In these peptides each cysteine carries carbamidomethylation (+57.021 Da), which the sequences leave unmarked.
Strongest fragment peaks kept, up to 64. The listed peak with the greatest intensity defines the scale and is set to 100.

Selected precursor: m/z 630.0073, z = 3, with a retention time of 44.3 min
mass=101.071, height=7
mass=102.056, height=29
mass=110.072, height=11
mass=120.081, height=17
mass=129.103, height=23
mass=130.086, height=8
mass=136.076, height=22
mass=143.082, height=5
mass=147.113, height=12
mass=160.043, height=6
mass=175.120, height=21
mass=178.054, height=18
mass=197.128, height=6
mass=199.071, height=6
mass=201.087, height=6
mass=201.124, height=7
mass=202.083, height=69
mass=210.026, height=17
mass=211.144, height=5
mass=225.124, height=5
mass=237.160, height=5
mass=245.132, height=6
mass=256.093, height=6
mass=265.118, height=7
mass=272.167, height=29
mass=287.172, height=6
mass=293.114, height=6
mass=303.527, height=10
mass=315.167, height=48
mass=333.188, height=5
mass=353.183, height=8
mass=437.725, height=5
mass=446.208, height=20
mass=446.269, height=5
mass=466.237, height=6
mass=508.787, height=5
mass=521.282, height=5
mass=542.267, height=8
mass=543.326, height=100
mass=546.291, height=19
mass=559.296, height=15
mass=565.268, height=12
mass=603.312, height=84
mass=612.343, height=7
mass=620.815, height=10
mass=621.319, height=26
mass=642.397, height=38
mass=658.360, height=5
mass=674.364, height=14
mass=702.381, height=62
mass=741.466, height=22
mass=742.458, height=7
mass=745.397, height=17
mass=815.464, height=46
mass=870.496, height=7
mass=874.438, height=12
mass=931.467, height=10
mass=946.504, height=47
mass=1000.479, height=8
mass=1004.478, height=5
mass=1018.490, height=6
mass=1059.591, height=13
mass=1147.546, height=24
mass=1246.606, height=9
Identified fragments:
  175.120 y1 +R
  333.188 y3 +SA
  446.269 y4 +I
  543.326 y5 +P
  272.167 y5^2
  642.397 y6 +V
  741.466 y7 +V
  870.496 y8 +E
  674.364 b6
  745.397 b7 +A
  874.438 b8 +E
  437.725 b8^2
  931.467 b9 +G
  466.237 b9^2
  1018.490 b10 +S
  1147.546 b11 +E
  1246.606 b12 +V
  1000.479 b10-H2O
  565.268 b11-H2O^2
  102.056 E immonium
  120.081 F immonium
Best hit: VREFAAAEGSEVVPISAR (0.99)
Mods: none
Calculated monoisotopic mass: 1886.9850 Da
Matched intensity: 35%
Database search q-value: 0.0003
From protein: Ribosome-binding ATPase YchF (ychF, A0ABT6TU18)
Position in protein: 225-242
Neutral mass: 1887.000 Da
Order not fixed by the main ion series: V1-A6, S16-A17

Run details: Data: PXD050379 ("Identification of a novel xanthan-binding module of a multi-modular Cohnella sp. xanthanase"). The sample analysed here came from Cohnella sp. Sample details: strain: 56 VKM B-36720; genome: JAZDQE000000000; material: culture supernatant (secretome); extract: in-gel tryptic digest. The protease here was trypsin. Fragmentation: HCD; instrument: Q Exactive HF.